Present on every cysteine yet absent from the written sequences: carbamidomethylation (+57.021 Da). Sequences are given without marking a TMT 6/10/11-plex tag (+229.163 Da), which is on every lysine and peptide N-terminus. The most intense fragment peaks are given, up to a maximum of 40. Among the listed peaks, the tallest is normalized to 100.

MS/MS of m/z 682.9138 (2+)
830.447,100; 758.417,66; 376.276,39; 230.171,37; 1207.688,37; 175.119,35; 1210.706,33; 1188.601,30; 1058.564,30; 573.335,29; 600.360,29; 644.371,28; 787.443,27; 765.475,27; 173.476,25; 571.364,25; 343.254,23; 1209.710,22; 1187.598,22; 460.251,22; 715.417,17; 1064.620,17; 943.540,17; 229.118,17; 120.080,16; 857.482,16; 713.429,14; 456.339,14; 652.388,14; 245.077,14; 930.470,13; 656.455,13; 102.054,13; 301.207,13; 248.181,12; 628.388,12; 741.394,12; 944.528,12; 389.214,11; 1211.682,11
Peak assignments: immonium E at 102.054, immonium F at 120.080, tag ion at 230.171, b1 at 301.207, y1 at 376.276, b4 at 600.360, y3 at 652.388, b5 at 713.429, y4 at 765.475, y7 at 1064.620
Proposed sequence: AALDLFEK
Assignment confidence: 0.95
Runners-up: nothing close
Elemental formula: C58[13C]8H107N11[15N]2O17
Error: +1.0 ppm
Matched intensity: 23%
Bonds covered: 4 of 7
Source protein: MEKHLA domain-containing protein (CHLRE_03g186000v5, A0A2K3DY23)
Protein positions: 148-155
Protein's organism: Chlamydomonas reinhardtii
Observed mass: 1363.813 Da
Residues the ladder does not order: A2-D4, F6-E7

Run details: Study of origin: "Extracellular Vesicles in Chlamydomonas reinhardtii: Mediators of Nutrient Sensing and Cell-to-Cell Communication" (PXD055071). Source organism: Chlamydomonas reinhardtii. Proteins were proteolysed with trypsin. MS instrument: Orbitrap Fusion | fragmentation: HCD.